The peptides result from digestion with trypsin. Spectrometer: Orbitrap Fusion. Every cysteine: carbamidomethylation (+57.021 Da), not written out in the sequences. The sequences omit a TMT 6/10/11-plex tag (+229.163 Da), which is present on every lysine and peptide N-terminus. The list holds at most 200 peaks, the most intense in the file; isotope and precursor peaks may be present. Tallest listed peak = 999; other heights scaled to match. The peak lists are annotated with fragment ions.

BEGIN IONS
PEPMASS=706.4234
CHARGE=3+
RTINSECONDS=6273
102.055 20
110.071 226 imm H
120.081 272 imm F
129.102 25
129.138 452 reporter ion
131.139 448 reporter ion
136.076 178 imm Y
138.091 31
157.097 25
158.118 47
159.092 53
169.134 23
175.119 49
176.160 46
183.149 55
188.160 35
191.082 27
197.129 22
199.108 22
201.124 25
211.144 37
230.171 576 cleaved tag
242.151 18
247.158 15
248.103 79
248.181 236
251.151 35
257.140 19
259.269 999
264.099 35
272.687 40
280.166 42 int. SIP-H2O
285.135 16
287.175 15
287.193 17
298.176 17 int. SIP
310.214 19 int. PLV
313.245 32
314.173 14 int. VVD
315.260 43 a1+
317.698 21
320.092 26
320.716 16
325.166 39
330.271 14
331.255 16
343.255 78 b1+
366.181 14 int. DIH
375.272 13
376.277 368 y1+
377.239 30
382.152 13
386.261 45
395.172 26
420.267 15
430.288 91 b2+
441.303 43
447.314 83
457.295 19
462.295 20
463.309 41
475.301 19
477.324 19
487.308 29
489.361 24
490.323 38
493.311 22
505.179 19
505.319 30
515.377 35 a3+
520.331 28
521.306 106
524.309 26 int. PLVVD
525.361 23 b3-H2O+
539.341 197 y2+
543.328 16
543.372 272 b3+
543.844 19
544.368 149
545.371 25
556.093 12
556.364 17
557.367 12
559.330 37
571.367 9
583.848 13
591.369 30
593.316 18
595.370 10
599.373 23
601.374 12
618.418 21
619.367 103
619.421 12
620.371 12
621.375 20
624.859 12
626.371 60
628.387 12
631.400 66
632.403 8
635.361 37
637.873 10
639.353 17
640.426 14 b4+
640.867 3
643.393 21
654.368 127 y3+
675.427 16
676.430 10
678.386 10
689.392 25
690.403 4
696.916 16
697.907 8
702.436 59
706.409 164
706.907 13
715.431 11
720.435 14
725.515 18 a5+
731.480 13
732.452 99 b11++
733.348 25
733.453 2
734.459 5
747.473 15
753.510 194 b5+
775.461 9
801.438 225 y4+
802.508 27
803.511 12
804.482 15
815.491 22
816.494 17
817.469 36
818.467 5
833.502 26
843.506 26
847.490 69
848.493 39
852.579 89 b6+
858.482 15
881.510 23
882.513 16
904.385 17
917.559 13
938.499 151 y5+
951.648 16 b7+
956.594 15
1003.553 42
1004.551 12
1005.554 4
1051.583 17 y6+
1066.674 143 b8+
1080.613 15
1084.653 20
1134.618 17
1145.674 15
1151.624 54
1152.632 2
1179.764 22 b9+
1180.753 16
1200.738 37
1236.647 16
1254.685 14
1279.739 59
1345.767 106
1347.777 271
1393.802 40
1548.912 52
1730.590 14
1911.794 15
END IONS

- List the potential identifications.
  ISIPLVVDIHFDYK - 90%